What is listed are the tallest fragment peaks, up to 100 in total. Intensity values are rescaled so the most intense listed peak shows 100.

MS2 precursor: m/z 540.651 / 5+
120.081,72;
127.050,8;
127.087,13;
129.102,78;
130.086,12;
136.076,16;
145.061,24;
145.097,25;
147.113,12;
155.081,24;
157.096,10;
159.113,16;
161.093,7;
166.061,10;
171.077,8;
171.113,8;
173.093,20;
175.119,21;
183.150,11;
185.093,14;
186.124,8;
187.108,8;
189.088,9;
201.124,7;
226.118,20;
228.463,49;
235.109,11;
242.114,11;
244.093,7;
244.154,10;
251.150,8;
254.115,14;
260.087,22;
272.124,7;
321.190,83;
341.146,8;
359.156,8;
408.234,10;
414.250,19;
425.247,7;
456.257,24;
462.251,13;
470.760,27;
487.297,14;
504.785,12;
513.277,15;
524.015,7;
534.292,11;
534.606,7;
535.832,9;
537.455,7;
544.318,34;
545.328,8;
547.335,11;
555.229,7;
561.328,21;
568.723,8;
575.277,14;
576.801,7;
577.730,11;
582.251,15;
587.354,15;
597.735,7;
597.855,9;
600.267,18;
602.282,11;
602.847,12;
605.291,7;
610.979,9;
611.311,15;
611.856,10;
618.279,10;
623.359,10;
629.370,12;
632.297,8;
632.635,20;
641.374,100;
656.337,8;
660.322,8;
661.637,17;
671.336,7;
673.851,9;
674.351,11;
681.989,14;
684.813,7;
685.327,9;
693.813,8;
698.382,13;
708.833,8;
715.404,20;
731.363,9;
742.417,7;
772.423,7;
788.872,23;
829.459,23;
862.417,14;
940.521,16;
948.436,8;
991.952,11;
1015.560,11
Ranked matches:
* ATSPSSSVSGDFDDGHHSVSTPGPSRK	99%
Modifications: none
Chemical formula: C111H171N35O44
Monoisotopic mass: 2698.2219 Da
Explained intensity: 58%
Backbone bonds with an ion: 16 of 26
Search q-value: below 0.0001
Source protein: Protein polybromo-1 (PBRM1, Q86U86)
Protein's organism: Homo sapiens
Measured neutral mass: 2698.219 Da
Residues whose order the peaks leave open: A1-T2, S3-S7, G10-D11, G15-H16, S18-V19, P24-R26
Assigned peaks:
641.374: y6
321.190: y6^2
129.102: y1-H2O
120.081: imm(F)
544.318: y5
145.097: a2
145.061: int(SG)
456.257: y9-NH3^2
155.081: b2-H2O
788.872: y15^2
829.459: y8
260.087: int(SGD)
173.093: b2
632.635: y18^3
600.267: b7-H2O
661.637: y19^3
159.113: int(SV-CO)
487.297: y4
185.093: int(SP)
862.417: y16^2
575.277: y16^3
254.115: int(SPS-H2O)
147.113: y1
130.086: y1-NH3
1015.560: y10
991.952: y19^2
674.351: y13^2 iso1
242.114: b3-H2O
618.279: b7
623.359: y6-H2O
157.096: int(SP-CO)
244.154: y4^2
731.363: y14^2
673.851: y13^2
189.088: int(TS)
171.077: int(TS-H2O)
127.050: int(SG-H2O)
187.108: int(SV)
948.436: y18^2
359.156: int(SPSS)
742.417: y7
576.801: y11^2
272.124: int(SPS)
161.093: int(TS-CO)

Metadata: Organism of origin: Homo sapiens. Experimental condition: strain: HEK-293T; material: nuclear extract; extract: mNeonGreen-Trap immunoprecipitation. enzyme=trypsin. MS instrument: Orbitrap Exploris 480 | fragmentation: HCD.